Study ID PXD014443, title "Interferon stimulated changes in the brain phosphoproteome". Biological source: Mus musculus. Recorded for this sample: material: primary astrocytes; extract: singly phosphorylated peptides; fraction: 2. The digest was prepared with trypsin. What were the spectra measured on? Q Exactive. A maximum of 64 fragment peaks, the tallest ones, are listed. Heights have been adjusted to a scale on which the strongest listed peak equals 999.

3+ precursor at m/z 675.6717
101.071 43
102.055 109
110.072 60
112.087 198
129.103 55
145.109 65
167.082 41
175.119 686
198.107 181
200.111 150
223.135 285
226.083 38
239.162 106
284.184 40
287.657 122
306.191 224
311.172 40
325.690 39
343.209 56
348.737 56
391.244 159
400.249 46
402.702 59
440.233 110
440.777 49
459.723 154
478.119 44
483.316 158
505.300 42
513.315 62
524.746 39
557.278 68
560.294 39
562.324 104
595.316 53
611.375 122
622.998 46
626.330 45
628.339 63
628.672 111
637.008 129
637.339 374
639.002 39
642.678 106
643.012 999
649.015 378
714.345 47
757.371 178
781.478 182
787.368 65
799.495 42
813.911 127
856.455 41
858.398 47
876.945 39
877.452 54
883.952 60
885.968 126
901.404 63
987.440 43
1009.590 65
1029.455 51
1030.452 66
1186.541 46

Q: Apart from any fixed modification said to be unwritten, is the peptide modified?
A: Yes, it carries an iTRAQ 4-plex tag on the N-terminus and phosphorylation on S3.

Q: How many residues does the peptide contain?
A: It has 15 residues.

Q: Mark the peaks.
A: 175.119 is y1; 223.135 is y3++; 287.657 is y4++; 402.702 is y6++; 459.723 is y7++; 440.233 is b6++; 557.278 is y4-NH3; 787.368 is y6-NH3; 1030.452 is y8-NH3; 1186.541 is y10-NH3; 714.345 is y12-NH3++; 757.371 is y13-H3PO4++; 813.911 is y14-H3PO4++; 483.316 is b3-H3PO4; 611.375 is b4-H3PO4; 306.191 is b4-H3PO4++; 781.478 is b6-H3PO4; 391.244 is b6-H3PO4++; 440.777 is b7-H3PO4++; 1009.590 is b8-H3PO4; 505.300 is b8-H3PO4++; 562.324 is b9-H3PO4++; 643.012 is precursor-H3PO4+++; 101.071 is imm Q; 102.055 is imm E; 112.087 is imm R-NH3; 145.109 is intact tag

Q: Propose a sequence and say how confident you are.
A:
1) (+144.10)-RLS(+79.97)QIGVENTEENRR | 99%

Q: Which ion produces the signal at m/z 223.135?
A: At m/z 223.135 the ion is y3++, which denotes the last 3 residues (NRR), charge 2+.